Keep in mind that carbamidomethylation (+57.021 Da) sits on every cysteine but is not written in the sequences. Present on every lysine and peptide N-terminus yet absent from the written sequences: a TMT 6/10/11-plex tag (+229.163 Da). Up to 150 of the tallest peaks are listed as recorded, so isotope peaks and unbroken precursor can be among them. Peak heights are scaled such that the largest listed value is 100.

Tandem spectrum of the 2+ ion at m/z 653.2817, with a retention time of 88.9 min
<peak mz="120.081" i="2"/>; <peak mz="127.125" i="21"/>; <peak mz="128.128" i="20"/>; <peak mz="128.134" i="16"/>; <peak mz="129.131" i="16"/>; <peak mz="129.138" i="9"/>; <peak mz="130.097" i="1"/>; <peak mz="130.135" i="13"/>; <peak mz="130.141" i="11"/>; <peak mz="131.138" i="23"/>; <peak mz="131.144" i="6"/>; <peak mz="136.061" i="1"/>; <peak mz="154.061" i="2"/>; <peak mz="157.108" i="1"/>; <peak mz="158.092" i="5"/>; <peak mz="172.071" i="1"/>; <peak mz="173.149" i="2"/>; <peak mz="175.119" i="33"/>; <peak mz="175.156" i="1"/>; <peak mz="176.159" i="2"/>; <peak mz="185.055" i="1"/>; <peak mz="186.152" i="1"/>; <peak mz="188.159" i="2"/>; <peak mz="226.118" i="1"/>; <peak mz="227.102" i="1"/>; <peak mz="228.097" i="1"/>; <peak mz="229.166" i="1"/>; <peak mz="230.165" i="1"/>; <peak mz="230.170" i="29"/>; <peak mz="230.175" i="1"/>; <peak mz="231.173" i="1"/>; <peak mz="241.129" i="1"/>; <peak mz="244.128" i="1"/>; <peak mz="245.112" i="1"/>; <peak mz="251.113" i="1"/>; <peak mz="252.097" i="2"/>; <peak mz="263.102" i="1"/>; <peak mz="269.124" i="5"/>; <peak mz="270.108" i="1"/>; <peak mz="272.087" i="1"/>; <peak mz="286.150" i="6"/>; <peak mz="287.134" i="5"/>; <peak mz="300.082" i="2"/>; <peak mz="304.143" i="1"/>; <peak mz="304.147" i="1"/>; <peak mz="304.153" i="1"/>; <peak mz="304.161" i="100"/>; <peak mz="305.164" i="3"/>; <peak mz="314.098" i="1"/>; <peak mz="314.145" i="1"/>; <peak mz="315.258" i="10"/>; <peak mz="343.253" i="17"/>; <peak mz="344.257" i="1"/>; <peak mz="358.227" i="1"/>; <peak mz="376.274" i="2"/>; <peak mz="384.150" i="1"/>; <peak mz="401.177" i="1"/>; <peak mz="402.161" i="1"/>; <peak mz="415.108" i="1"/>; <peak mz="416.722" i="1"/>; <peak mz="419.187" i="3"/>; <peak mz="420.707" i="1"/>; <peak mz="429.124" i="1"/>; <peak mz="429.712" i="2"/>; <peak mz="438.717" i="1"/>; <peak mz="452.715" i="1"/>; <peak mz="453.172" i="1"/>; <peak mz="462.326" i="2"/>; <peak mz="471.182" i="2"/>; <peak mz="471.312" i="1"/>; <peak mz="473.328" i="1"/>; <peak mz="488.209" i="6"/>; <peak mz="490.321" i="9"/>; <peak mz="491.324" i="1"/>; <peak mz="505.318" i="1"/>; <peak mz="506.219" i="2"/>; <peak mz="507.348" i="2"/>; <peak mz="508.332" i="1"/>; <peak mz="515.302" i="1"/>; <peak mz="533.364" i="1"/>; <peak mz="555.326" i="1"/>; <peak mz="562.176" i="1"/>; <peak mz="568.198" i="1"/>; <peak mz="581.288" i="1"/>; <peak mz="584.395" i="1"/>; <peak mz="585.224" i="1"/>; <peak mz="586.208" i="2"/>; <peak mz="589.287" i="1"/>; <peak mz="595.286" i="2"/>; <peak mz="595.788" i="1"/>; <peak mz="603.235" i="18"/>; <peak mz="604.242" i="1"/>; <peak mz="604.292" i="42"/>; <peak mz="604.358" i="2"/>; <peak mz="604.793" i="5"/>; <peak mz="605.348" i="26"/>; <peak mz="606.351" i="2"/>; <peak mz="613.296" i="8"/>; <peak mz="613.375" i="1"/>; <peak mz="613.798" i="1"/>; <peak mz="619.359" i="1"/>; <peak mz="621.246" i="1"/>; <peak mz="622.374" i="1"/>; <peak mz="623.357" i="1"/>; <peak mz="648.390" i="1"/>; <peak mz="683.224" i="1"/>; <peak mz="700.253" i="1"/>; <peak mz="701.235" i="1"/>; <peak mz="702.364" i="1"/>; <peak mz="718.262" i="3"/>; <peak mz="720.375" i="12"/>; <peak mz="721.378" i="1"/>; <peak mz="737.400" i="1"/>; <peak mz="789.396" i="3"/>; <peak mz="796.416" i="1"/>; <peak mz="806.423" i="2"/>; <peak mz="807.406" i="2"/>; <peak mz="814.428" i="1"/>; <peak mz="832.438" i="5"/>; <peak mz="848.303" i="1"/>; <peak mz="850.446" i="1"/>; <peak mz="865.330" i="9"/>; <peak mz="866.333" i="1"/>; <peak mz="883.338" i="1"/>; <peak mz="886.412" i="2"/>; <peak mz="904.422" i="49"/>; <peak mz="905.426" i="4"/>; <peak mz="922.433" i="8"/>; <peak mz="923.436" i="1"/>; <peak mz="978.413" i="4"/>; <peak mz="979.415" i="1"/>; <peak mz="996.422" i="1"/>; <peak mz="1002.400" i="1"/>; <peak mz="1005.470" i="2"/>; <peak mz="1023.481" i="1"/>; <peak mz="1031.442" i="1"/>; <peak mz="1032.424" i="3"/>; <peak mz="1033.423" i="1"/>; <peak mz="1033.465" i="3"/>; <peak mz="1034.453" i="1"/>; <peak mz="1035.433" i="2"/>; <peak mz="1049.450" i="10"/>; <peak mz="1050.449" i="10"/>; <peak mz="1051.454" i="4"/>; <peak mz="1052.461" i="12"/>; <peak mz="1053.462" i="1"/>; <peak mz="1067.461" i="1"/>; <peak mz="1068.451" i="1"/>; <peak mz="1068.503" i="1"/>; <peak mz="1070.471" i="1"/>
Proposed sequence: LFDDS(+79.97)DER, firm
PTMs: phosphorylation on S5 | Calculated monoisotopic mass: 1304.5489 Da | Mass error: -0.0 ppm | Share of listed intensity explained: 77% | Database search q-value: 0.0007 | Source protein: 17S U2 SnRNP complex component HTATSF1 (HTATSF1, O43719) | Position in protein: 717-724 | Protein's organism: Homo sapiens | Order not fixed by the main ion series: none
Assigned peaks: [(304.161, "y2"), (904.422, "b6-H3PO4"), (604.292, "precursor-H3PO4++"), (175.119, "y1"), (230.170, "cleaved tag"), (605.348, "b3"), (131.138, "reporter"), (127.125, "reporter"), (128.128, "reporter"), (603.235, "y5-H3PO4"), (343.253, "b1"), (128.134, "reporter"), (129.131, "reporter"), (130.135, "reporter"), (720.375, "b4"), (130.141, "reporter"), (315.258, "a1"), (865.330, "y7-H3PO4"), (129.138, "reporter"), (490.321, "b2"), (488.209, "y4-H3PO4"), (131.144, "reporter"), (286.150, "y2-H2O"), (604.793, "precursor-H3PO4++ isotope"), (287.134, "y2-NH3"), (158.092, "y1-NH3"), (905.426, "b6-H3PO4 isotope"), (1033.465, "b7-H3PO4"), (789.396, "b5-H3PO4"), (718.262, "y6-H3PO4"), (305.164, "y2 isotope"), (419.187, "y3"), (462.326, "a2"), (120.081, "imm F"), (606.351, "b3 isotope"), (604.242, "y5-H3PO4 isotope"), (157.108, "y1-H2O"), (866.333, "y7-H3PO4 isotope"), (721.378, "b4 isotope"), (402.161, "y3-NH3"), (231.173, "cleaved tag isotope"), (263.102, "int(FD)"), (401.177, "y3-H2O"), (1002.400, "b6"), (344.257, "b1 isotope"), (491.324, "b2 isotope"), (702.364, "b4-H2O")]

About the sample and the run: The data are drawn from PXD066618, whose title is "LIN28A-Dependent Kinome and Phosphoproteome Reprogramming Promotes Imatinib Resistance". The material is from Homo sapiens. Conditions of this sample: material: cells; medium: IMDM with GlutaMAX and 10% fetal bovine serum; extract: pSer/pThr phosphopeptides (Ti4+-IMAC). For digestion, trypsin was used. Instrument used: Q Exactive Plus. Fragmentation used: HCD.